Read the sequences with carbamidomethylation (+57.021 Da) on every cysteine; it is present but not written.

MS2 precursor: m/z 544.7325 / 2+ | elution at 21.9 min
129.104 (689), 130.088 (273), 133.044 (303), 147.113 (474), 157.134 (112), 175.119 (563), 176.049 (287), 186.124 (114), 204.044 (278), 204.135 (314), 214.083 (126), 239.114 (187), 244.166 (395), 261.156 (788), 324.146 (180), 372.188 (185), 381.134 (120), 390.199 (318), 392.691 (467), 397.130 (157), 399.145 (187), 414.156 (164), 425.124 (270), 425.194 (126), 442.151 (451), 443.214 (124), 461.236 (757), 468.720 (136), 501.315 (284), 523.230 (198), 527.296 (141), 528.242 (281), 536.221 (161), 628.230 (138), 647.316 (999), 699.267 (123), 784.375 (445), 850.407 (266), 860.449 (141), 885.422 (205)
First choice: [Carbamyl]-CTHWAEGGK [secure]
Molecular formula: C45H65N15O15S
Monoisotopic mass: 1087.4505 Da
Mass error: -0.1 ppm
Taxon: Homo sapiens
Measured neutral mass: 1087.450 Da
Order not shown by the fragments: none
Peak labels: 129.10 (y1-H2O); 130.09 (y1-NH3); 133.04 (C(cam) immonium); 147.11 (y1); 176.05 (a1); 186.12 (y2-H2O); 204.04 (b1); 204.14 (y2); 239.11 (internal TH); 261.16 (y3); 324.15 (internal HW); 372.19 (y4-H2O); 390.20 (y4); 392.69 (y7++); 414.16 (a3); 425.19 (internal THW); 442.15 (b3); 443.21 (y8++); 461.24 (y5); 536.22 (prec-NH3++); 628.23 (b4); 647.32 (y6); 699.27 (b5); 784.38 (y7); 885.42 (y8)

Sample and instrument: Source organism: Homo sapiens. Recorded for this sample: clinical group: histologically normal; time: adult; material: CD4+ T cells; extract: basic reversed-phase peptide fractionation; method: basic reversed-phase fractionation, LTQ Orbitrap Elite; fraction: 10. The proteins had been digested by trypsin. The technique used to fragment the peptides was HCD.